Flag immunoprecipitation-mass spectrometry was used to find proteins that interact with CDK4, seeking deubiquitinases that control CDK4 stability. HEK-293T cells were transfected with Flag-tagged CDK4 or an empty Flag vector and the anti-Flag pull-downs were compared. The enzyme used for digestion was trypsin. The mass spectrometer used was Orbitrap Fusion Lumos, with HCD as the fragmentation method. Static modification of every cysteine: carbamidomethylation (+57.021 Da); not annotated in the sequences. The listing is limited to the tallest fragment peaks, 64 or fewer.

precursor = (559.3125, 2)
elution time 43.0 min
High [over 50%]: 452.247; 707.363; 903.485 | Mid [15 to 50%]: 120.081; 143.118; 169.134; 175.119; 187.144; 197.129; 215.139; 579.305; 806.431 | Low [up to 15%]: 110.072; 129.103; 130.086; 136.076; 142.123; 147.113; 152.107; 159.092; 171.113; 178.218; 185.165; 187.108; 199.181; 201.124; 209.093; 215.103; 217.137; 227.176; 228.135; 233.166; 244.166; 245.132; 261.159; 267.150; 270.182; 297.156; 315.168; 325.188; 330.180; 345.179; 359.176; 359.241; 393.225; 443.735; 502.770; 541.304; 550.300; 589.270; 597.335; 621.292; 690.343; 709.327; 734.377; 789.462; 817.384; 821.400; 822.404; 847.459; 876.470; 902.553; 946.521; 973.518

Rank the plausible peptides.
LTPVQWFAR
Confidence: confident, 99%

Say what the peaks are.
903.485 y7, 707.363 y5, 452.247 y7++, 579.305 y4, 806.431 y6, 187.144 a2, 197.129 b2-H2O, 120.081 imm F, 215.139 b2, 175.119 y1, 325.188 int(PVQ), 228.135 int(VQ), 393.225 y3, 690.343 y5-NH3, 159.092 imm W, 502.770 y8++, 443.735 y7-NH3++

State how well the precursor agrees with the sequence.
The deviation from the calculated m/z of 559.3113 is +2.2 ppm.

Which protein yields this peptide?
Sphingosine 1-phosphate receptor 2 (S1PR2, O95136), residues 100 to 108.

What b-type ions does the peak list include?
b2.